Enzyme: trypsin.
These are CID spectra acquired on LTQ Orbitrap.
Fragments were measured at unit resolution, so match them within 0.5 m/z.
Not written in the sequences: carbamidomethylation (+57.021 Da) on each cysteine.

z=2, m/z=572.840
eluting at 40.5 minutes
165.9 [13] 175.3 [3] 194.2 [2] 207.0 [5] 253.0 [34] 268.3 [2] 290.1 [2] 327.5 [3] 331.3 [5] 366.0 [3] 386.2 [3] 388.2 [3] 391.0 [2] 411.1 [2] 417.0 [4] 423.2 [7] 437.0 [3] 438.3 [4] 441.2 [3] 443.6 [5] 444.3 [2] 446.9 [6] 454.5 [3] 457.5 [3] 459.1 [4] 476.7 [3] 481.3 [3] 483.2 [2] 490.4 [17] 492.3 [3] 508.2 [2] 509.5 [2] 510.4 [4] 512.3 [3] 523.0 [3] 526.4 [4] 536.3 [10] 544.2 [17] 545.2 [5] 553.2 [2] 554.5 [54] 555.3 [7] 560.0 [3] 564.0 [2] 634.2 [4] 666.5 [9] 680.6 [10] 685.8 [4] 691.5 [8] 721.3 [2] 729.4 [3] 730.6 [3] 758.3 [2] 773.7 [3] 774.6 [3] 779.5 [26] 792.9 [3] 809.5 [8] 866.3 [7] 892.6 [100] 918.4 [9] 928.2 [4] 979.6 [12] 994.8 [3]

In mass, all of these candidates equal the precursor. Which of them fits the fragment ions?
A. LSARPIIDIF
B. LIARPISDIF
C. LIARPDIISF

Option C. Match counts for b and y ions: 5 for A, 8 for B and 12 for C.

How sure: 99%
Fragment annotation: 165.9 = y1; 253.0 = y2; 691.5 = y6; 918.4 = y8; 454.5 = b4; 666.5 = b6; 779.5 = b7; 892.6 = b8; 979.6 = b9; 490.4 = b9++